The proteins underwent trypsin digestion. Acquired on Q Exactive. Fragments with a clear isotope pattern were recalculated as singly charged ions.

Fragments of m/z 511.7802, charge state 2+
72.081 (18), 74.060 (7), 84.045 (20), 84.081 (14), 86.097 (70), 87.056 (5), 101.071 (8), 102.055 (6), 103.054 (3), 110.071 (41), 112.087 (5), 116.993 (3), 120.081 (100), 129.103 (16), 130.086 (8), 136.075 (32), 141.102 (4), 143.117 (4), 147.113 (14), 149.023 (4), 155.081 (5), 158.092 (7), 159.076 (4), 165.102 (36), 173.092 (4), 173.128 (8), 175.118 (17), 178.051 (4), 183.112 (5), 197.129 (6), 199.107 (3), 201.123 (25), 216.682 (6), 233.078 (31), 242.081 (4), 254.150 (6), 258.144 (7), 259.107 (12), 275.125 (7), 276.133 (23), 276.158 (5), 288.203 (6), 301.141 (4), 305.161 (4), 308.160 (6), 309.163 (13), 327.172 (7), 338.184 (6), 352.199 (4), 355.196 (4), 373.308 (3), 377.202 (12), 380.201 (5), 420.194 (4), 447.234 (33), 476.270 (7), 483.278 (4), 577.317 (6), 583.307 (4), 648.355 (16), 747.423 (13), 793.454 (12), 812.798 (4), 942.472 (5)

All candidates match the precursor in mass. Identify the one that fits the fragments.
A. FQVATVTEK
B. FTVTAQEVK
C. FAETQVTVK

Candidate A. b and y ions matched in the spectrum: 8 for A, 2 for B and 1 for C.

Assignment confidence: 99%
Peak labels: 72.081 -> imm. V, 74.060 -> imm. T, 84.045 -> imm. E-H2O, 84.081 -> imm. K-NH3, 101.071 -> imm. Q, 102.055 -> imm. E, 120.081 -> imm. F, 129.103 -> y1-H2O, 130.086 -> y1-NH3, 147.113 -> y1, 258.144 -> y2-H2O, 259.107 -> b2-NH3, 276.133 -> b2, 276.158 -> y2, 377.202 -> y3, 476.270 -> y4, 577.317 -> y5, 648.355 -> y6, 747.423 -> y7